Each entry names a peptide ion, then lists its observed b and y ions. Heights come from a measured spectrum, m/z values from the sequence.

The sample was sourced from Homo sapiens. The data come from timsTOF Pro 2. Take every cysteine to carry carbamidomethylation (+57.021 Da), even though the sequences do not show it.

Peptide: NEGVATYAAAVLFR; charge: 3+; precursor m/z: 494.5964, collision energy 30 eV
(301.114, 135) b3+
(322.187, 999) y2+
(400.183, 47) b4+
(435.271, 202) y3+
(471.220, 221) b5+
(534.340, 545) y4+
(572.267, 230) b6+
(605.377, 757) y5+
(676.414, 353) y6+
(735.331, 192) b7+
(747.451, 287) y7+
(877.405, 217) b9+
(910.515, 208) y8+
(1011.562, 180) y9+
(1082.599, 170) y10+

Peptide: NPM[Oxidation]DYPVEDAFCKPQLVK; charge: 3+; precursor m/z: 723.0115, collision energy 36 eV
(356.739, 48) y6++
(359.138, 412) b3+
(359.265, 481) y3+
(436.755, 486) y7++
(474.165, 550) b4+
(545.807, 656) y9++
(584.377, 893) y5+
(603.321, 703) y10++
(637.229, 677) b5+
(667.842, 999) y11++
(712.472, 433) y6+
(717.376, 48) y12++
(765.903, 444) y13++
(792.329, 761) b13++
(833.350, 164) b7+
(847.435, 428) y14++
(872.502, 407) y7+
(904.948, 597) y15++
(978.466, 951) y16++
(1019.571, 285) y8+
(1077.419, 714) b9+
(1090.608, 602) y9+
(1148.456, 322) b10+
(1205.635, 285) y10+
(1334.677, 354) y11+
(1530.798, 418) y13+

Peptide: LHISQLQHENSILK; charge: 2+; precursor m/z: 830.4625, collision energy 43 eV
(147.113, 63) y1+
(251.150, 999) b2+
(364.234, 408) b3+
(460.313, 577) y4+
(579.325, 514) b5+
(703.398, 506) y6+
(820.468, 471) b7+
(840.457, 514) y7+
(957.526, 556) b8+
(968.516, 443) y8+
(1200.612, 260) b10+
(1209.659, 373) y10+

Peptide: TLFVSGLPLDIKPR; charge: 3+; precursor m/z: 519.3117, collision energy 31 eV
(215.139, 140) b2+
(257.179, 142) y4++
(272.172, 135) y2+
(314.692, 61) y5++
(362.207, 119) b3+
(371.235, 210) y6++
(400.267, 57) y3+
(419.761, 215) y7++
(476.303, 109) y8++
(504.814, 123) y9++
(513.351, 248) y4+
(548.308, 126) b5+
(548.330, 75) y10++
(597.864, 101) y11++
(605.329, 84) b6+
(628.378, 353) y5+
(671.398, 116) y12++
(718.413, 122) b7+
(727.940, 162) y13++
(741.462, 86) y6+
(838.515, 999) y7+
(951.599, 69) y8+
(1008.620, 68) y9+
(1095.652, 84) y10+
(1194.720, 74) y11+

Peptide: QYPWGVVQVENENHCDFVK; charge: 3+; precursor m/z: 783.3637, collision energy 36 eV
(292.129, 244) b2+
(389.182, 244) b3+
(393.250, 265) y3+
(403.187, 311) y6++
(460.208, 260) y7++
(508.277, 148) y4+
(524.729, 389) y8++
(581.751, 283) y9++
(632.283, 112) b5+
(646.272, 278) y10++
(668.307, 156) y5+
(695.806, 254) y11++
(731.351, 138) b6+
(759.836, 350) y12++
(805.366, 164) y6+
(809.370, 405) y13++
(830.420, 161) b7+
(858.904, 221) y14++
(887.415, 599) y15++
(919.409, 205) y7+
(958.478, 117) b8+
(980.455, 488) y16++
(1028.981, 999) y17++
(1048.452, 145) y8+
(1051.955, 23) b17++
(1110.513, 164) y18++
(1162.495, 130) y9+
(1291.537, 208) y10+
(1390.606, 195) y11+
(1518.664, 223) y12+
(1617.733, 153) y13+

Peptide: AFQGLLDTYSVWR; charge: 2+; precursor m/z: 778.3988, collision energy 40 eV
(347.171, 188) b3+
(361.198, 180) y2+
(404.193, 306) b4+
(460.267, 47) y3+
(517.277, 61) b5+
(547.299, 246) y4+
(630.361, 86) b6+
(710.362, 224) y5+
(745.388, 56) b7+
(811.410, 409) y6+
(846.436, 127) b8+
(926.437, 999) y7+
(1009.499, 87) b9+
(1039.521, 564) y8+
(1096.531, 35) b10+
(1152.605, 142) y9+
(1209.626, 273) y10+
(1337.685, 63) y11+

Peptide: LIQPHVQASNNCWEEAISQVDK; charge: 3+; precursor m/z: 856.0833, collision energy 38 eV
(227.175, 515) b2+
(355.234, 385) b3+
(361.208, 569) y3+
(489.267, 290) y4+
(576.299, 230) y5+
(601.817, 999) b11++
(602.796, 470) y10++
(681.833, 535) b12++
(682.811, 509) y11++
(688.414, 425) b6+
(689.383, 260) y6+
(739.833, 490) y12++
(760.420, 90) y7+
(796.854, 589) y13++
(816.473, 305) b7+
(839.394, 380) b14++
(887.510, 410) b8+
(889.463, 549) y8+
(903.915, 599) b15++
(939.434, 370) b16++
(939.918, 644) y16++
(974.542, 205) b9+
(995.976, 280) b17++
(1018.505, 375) y9+
(1088.585, 240) b10+
(1106.508, 450) y19++
(1170.537, 355) y20++
(1202.628, 55) b11+
(1204.584, 250) y10+
(1362.658, 170) b12+
(1364.615, 190) y11+
(1592.701, 210) y13+

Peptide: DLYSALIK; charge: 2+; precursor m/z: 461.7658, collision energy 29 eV
(260.197, 288) y2+
(373.281, 313) y3+
(444.318, 195) y4+
(531.350, 552) y5+
(663.335, 231) b6+
(694.413, 999) y6+
(807.497, 103) y7+

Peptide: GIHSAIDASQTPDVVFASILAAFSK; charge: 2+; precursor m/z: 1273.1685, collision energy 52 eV
(381.213, 762) y3+
(395.204, 587) b4+
(452.250, 79) y4+
(523.287, 386) y5+
(636.372, 386) y6+
(694.352, 868) b7+
(749.456, 79) y7+
(765.389, 587) b8+
(836.488, 526) y8+
(852.421, 386) b9+
(907.525, 166) y9+
(980.480, 999) b10+
(1054.593, 535) y10+
(1081.527, 780) b11+
(1367.757, 491) y13+
(1464.810, 464) y14+
(1491.744, 648) b15+

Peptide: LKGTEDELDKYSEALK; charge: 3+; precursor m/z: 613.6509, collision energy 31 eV
(331.234, 847) y3+
(419.737, 776) y7++
(477.251, 928) y8++
(644.325, 740) b6+
(710.372, 669) y6+
(720.349, 455) y12++
(770.872, 669) y13++
(773.368, 999) b7+
(790.378, 749) b14++
(799.383, 589) y14++
(838.467, 616) y7+
(863.431, 669) y15++
(953.494, 651) y8+
(1001.479, 321) b9+

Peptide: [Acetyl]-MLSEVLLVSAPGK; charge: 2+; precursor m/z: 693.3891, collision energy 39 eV
(287.142, 536) b2+
(301.187, 910) y3+
(372.224, 707) y4+
(459.256, 999) y5+
(503.217, 707) b4+
(558.325, 97) y6+
(602.285, 845) b5+
(671.409, 788) y7+
(715.370, 617) b6+
(784.493, 528) y8+
(828.454, 520) b7+
(883.561, 585) y9+
(927.522, 536) b8+
(1012.604, 585) y10+
(1099.636, 260) y11+

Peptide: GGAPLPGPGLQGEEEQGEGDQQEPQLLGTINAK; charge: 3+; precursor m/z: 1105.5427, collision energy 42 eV
(332.193, 577) y3+
(396.224, 982) b5+
(445.277, 896) y4+
(493.277, 879) b6+
(527.816, 999) y10++
(546.325, 706) y5+
(603.346, 663) y6+
(716.430, 680) y7+
(806.420, 758) y15++
(817.457, 396) b10+
(829.514, 491) y8+
(870.942, 827) y16++
(899.453, 904) y17++
(945.515, 215) b11+
(957.573, 431) y9+
(1054.625, 422) y10+
(1092.524, 792) y20++
(1185.556, 706) y22++
(1460.202, 801) y28++
(1516.744, 577) y29++

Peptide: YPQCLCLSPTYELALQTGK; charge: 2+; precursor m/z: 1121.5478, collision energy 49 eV
(305.182, 295) y3+
(389.182, 500) b3+
(433.241, 426) y4+
(546.325, 471) y5+
(549.213, 386) b4+
(617.362, 999) y6+
(662.297, 369) b5+
(730.446, 255) y7+
(822.327, 534) b6+
(859.488, 392) y8+
(935.411, 471) b7+
(1022.443, 136) b8+
(1022.552, 517) y9+
(1220.544, 136) b10+
(1220.652, 204) y11+
(1307.684, 414) y12+
(1580.799, 329) y14+